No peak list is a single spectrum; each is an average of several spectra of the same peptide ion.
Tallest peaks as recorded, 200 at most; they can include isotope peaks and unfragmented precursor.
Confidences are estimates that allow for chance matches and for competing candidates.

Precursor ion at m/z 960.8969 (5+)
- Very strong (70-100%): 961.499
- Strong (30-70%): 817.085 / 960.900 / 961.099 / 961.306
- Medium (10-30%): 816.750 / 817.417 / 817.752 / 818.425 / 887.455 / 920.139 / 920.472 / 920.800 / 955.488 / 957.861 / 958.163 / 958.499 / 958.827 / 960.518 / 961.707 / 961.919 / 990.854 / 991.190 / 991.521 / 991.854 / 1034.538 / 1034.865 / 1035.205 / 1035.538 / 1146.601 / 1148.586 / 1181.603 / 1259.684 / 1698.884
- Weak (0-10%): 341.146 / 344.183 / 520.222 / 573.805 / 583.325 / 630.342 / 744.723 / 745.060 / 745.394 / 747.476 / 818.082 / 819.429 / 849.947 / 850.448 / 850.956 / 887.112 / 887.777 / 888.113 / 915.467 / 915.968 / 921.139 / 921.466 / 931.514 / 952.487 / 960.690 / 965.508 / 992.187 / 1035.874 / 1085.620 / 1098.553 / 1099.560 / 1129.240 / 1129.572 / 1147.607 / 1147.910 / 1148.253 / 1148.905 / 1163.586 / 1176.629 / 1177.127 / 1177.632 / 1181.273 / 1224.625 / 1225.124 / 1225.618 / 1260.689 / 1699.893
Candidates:
* TFN[Deamidated]EFFVRPLRDEVRPIDTDPNVLVMPADGVISQLGKIEEDK | 30%
* TFNEFFVRPLRDEVRPIDTDPN[Deamidated]VLVMPADGVISQLGKIEEDK | 30%
Annotated peaks, taking the likeliest candidate:
341.15: internal PADG
520.22: y4
573.81: y10++
630.34: y11++
849.95: y16++
850.45: y16++ isotope
850.96: y16++ 2nd isotope
887.46: b22+++
887.78: b22+++ isotope
888.11: b22+++ 2nd isotope
915.47: y17++
915.97: y17++ isotope
931.51: y8
958.16: b24+++
958.50: b24+++ isotope
958.83: b24+++ 2nd isotope
960.90: precursor^5
961.10: precursor^5 isotope
961.31: precursor^5 2nd isotope
961.50: precursor^5 3rd isotope
1129.24: b29+++
1129.57: b29+++ isotope
1146.60: y10
1147.61: y10 isotope
1176.63: y22++
1177.13: y22++ isotope
1177.63: y22++ 2nd isotope
1181.27: b31+++
1181.60: b31+++ isotope
1259.68: y11
1260.69: y11 isotope
1698.88: y16
1699.89: y16 isotope

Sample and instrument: Species: Escherichia coli. MS/MS fragmentation: HCD.